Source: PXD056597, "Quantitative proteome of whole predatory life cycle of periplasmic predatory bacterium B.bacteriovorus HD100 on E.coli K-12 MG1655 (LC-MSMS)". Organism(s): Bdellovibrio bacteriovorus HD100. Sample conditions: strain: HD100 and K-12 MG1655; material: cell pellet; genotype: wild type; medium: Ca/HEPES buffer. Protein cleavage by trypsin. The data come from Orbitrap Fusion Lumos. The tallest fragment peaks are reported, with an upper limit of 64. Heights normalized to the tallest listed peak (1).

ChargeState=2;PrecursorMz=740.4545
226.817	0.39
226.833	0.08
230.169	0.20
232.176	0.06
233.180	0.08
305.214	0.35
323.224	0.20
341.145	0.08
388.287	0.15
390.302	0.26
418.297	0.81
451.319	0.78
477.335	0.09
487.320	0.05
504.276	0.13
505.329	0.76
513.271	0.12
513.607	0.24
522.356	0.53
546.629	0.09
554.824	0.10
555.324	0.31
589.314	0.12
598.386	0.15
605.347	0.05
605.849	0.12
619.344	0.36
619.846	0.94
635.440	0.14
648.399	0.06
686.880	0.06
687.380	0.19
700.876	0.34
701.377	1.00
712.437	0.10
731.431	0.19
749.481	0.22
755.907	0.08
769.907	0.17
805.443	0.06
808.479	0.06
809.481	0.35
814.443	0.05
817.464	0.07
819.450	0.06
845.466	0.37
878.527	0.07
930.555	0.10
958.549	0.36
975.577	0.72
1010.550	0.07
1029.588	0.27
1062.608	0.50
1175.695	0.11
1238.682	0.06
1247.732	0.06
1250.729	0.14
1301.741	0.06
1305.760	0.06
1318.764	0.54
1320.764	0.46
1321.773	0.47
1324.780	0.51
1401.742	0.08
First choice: [+304.2071]-LSPENIAK[+304.2071]
Estimated confidence: fair
Other possibilities: [+304.2071]-LSPENLAK[+304.2071] (speculative)
Leucine and isoleucine cannot be told apart here.
Precursor neutral mass: 1478.894 Da
Annotated peaks, taking the likeliest candidate: y1 = 451.319, y2 = 522.356, y3 = 635.440, y4 = 749.481, y5 = 878.527, y6 = 975.577, y7 = 1062.608, b1 = 418.297, b2 = 505.329, b4 = 731.431, b5 = 845.466, b6 = 958.549, b7 = 1029.588, b2-H2O = 487.320, a1 = 390.302, a2 = 477.335, a6 = 930.555, internal-PEN = 341.145, intact tag = 305.214